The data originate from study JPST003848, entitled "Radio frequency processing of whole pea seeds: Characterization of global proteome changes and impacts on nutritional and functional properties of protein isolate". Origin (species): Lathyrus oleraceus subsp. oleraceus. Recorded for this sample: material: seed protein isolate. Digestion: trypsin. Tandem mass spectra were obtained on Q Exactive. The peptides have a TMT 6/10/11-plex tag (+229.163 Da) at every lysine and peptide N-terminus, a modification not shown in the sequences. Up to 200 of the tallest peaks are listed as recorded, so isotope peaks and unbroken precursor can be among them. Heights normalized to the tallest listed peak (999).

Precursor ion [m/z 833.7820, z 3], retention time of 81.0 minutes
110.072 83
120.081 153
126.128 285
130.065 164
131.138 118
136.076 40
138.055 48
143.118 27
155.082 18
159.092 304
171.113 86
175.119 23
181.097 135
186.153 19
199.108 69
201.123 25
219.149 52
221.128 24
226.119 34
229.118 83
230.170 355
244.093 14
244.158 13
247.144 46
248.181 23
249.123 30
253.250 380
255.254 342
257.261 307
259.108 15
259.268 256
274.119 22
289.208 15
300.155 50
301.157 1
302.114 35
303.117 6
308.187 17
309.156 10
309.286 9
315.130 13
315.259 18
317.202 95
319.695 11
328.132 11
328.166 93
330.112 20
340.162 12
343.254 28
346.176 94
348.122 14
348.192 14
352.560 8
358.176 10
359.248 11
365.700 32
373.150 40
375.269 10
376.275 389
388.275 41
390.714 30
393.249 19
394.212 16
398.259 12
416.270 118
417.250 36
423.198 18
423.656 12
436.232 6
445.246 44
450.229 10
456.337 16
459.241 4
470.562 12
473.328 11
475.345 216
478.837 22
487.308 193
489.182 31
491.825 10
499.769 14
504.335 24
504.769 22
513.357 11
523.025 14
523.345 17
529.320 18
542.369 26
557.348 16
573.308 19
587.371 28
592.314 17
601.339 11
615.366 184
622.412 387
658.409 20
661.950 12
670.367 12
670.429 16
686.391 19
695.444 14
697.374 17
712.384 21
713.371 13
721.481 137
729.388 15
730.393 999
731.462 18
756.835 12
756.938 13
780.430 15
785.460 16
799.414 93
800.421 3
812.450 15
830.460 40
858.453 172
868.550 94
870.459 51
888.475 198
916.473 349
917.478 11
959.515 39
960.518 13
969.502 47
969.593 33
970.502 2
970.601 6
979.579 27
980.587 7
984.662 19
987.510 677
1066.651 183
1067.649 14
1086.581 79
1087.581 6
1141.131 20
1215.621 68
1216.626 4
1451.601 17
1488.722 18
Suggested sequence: SVAQDWAVEAM[+15.9949]PTFVFVK
Assignment confidence: very high
Other contenders: none
Precursor mass error: -1.7 ppm
Intensity explained: 70%
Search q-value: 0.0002
Species: Pisum sativum
Measured neutral mass: 2498.324 Da
Order taken from the database: A10-M11
Fragment ions: 120.081: imm F, 126.128: tag reporter, 131.138: tag reporter, 143.118: VA-CO internal, 159.092: imm W, 171.113: VA internal, 181.097: PT-H2O internal, 199.108: PT internal, 201.123: VE-CO internal, 219.149: FV-CO internal, 221.128: TF-CO internal, 229.118: VE internal, 230.170: whole tag, 244.093: QD internal, 247.144: FV internal, 249.123: TF internal, 274.119: DW-CO internal, 289.208: a1, 300.155: AVE internal, 301.157: AVE internal M+1, 302.114: DW internal, 303.117: DW internal M+1, 315.130: AQD internal, 317.202: b1, 328.166: PTF-H2O internal, 330.112: EAM[+15.9949]-H2O internal, 346.176: PTF internal, 348.122: EAM[+15.9949] internal, 348.192: TFV internal, 359.248: y1-NH3, 373.150: DWA internal, 376.275: y1, 388.275: a2, 394.212: FVF internal, 398.259: b2-H2O, 416.270: b2, 445.246: PTFV internal, 475.345: y2, 487.308: b3, 587.371: a4, 592.314: PTFVF internal, 615.366: b4, 622.412: y3, 712.384: b5-H2O, 713.371: b5-NH3, 721.481: y4, 730.393: b5, 812.450: p-CH4SO^3, 868.550: y5, 888.475: a6, 916.473: b6, 917.478: b6 M+1, 959.515: a7, 960.518: a7 M+1, 969.502: b7-H2O, 969.593: y6, 970.502: b7-H2O M+1, 970.601: y6 M+1, 987.510: b7, 1066.651: y7, 1067.649: y7 M+1, 1086.581: b8, 1087.581: b8 M+1, 1215.621: b9, 1216.626: b9 M+1